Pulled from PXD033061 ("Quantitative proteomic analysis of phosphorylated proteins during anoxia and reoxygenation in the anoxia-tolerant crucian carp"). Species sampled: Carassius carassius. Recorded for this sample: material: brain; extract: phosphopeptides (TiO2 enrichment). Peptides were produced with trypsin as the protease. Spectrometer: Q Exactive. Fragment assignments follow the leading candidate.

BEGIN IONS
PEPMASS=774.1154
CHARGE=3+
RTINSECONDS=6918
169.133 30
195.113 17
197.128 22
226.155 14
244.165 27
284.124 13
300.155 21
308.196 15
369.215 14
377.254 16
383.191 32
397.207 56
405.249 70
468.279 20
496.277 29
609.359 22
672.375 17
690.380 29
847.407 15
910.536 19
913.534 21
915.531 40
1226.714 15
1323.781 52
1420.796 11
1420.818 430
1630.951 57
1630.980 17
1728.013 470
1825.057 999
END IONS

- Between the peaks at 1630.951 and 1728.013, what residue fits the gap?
  Difference 97.062, in line with proline (P) (residue mass 97.053).

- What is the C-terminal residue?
  K (lysine).

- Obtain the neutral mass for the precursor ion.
  The m/z less the proton mass (1.00728), all multiplied by 3, is 2319.324 Da.

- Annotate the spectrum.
  244.17: y2 +PK, 915.53: y8, 1226.71: y11 +PTL, 1323.78: y12 +P, 1420.82: y13 +P, 1825.06: y17, 300.16: b3 +ADI, 397.21: b4 +P, 496.28: b5 +V, 690.38: b7 +PP, 1630.95: b16, 1728.01: b17 +P, 226.16: y2-H2O, 672.38: b7-H2O, 369.22: a4, 468.28: a5, 169.13: internal-PV-CO, 195.11: internal-PP, 197.13: internal-PV, 308.20: internal-PPL, 405.25: internal-PPPL

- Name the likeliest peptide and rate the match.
  ADIPVPPPLPPPTLPKPSVYPK [99%]